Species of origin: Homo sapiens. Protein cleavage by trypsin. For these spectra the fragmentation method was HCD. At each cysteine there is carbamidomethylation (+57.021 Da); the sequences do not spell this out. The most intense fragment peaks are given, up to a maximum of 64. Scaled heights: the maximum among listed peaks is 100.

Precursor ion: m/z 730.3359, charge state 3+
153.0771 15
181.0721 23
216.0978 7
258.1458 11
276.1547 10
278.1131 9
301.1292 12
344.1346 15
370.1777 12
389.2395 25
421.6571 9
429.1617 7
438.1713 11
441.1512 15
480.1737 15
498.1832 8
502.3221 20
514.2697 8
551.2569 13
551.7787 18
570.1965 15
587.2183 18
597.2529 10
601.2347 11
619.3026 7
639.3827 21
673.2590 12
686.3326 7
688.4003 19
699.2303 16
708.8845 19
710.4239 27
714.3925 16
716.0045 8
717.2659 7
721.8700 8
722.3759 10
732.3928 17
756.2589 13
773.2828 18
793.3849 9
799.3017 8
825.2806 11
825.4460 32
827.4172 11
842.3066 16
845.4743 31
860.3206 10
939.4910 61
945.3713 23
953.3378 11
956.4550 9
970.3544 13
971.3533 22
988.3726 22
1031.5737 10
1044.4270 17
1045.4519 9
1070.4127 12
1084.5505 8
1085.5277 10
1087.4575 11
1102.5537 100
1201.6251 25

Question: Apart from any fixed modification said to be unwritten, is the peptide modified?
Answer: Yes, the peptide carries carbamylation on the N-terminus.

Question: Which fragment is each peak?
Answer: 276.1547 y2 +EK, 389.2395 y3 +L, 502.3221 y4 +I, 639.3827 y5 +H, 710.4239 y6 +A, 825.4460 y7 +D, 939.4910 y8 +N, 1102.5537 y9 +Y, 551.7787 y9++, 1201.6251 y10 +V, 181.0721 b1 +[Carbamyl]-H, 344.1346 b2 +Y, 587.2183 b4 +NE, 773.2828 b6 +EG, 860.3206 b7 +S, 988.3726 b8 +Q, 1087.4575 b9 +V, 258.1458 y2-H2O, 1084.5505 y9-H2O, 1085.5277 y9-NH3, 793.3849 y14-NH3++, 441.1512 b3-NH3, 570.1965 b4-NH3, 699.2303 b5-NH3, 756.2589 b6-NH3, 842.3066 b7-H2O, 421.6571 b7-H2O++, 970.3544 b8-H2O, 971.3533 b8-NH3, 1070.4127 b9-NH3, 153.0771 a1, 216.0978 internal-SQ, 278.1131 internal-YN, 438.1713 internal-NDAH

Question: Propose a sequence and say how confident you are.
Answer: [Carbamyl]-HYNEEGSQVYNDAHILEK
Confidence: near certain, 99%
Other candidates: nothing close

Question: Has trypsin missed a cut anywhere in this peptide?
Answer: Zero missed sites.

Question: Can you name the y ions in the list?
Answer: y2, y3, y4, y5, y6, y7, y8, y9 and y10.

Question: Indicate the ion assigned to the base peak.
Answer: You are looking at y9 at m/z 1102.5537, which corresponds to the last 9 residues (YNDAHILEK), charge 1+.

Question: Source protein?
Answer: Protein polybromo-1 (PBRM1, Q86U86), residues 599 to 616.